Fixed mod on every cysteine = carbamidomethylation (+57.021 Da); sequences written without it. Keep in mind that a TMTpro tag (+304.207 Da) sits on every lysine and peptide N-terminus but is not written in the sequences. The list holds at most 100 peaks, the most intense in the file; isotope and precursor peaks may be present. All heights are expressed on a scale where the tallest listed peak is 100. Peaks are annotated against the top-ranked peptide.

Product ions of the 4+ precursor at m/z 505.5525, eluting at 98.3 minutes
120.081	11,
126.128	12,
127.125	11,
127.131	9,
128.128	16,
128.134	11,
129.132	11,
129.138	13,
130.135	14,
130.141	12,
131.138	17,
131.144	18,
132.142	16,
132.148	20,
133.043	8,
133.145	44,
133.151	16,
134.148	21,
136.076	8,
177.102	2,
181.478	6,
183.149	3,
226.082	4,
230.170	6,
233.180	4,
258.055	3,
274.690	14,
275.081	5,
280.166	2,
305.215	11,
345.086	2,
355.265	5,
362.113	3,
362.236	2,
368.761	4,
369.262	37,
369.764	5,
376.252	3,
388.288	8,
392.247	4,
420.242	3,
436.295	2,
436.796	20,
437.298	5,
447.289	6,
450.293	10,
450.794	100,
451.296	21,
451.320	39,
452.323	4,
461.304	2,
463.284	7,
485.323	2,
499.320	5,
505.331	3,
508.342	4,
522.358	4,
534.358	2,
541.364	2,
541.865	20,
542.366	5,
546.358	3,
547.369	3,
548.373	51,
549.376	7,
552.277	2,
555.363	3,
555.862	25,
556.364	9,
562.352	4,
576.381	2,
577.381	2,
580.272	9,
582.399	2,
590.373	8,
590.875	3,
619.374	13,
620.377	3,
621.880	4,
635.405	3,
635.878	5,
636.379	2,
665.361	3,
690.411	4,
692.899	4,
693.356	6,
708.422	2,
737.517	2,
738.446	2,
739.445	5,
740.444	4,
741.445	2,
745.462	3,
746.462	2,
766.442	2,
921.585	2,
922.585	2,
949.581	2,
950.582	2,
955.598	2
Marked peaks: y1 (451.320), y2 (548.373), y2²⁺ (274.690), y3 (635.405), b1 (737.517), b1²⁺ (369.262), b2²⁺ (450.794), b3²⁺ (499.320), b4²⁺ (555.862), b5²⁺ (635.878), b6²⁺ (692.899), CN internal (275.081), CNS internal (362.113), imm(C(cam)) (133.043), imm(Y) (136.076), whole tag (305.215), tag reporter (126.128), tag reporter (127.125), tag reporter (127.131), tag reporter (128.128), tag reporter (128.134), tag reporter (129.132), tag reporter (129.138), tag reporter (130.135), tag reporter (130.141), tag reporter (131.138), tag reporter (131.144), tag reporter (132.142), tag reporter (132.148), tag reporter (133.145), tag reporter (133.151), tag reporter (134.148), b1²⁺ isotope (369.764), b2²⁺ isotope (451.296), y1 isotope (452.323), y2 isotope (549.376), b4²⁺ isotope (556.364), b5²⁺ isotope (636.379)
ID: KYPICNSPK (confident)
Modified residues: only the fixed ones | Calculated monoisotopic mass: 2018.1805 Da | Error: +0.2 ppm | Matched intensity: 70% | From protein: Receptor-type tyrosine-protein phosphatase zeta (Ptprz1, B9EKR1) | Stretches of unproven order: none

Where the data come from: The study covers Homo sapiens and Mus musculus. The sample: run type: fraction series; material: hippocampus; tmt channels: wild type and Crbn knockout mice (4 each); fraction: 10. enzyme=trypsin. Spectra were recorded on Orbitrap Eclipse using HCD fragmentation.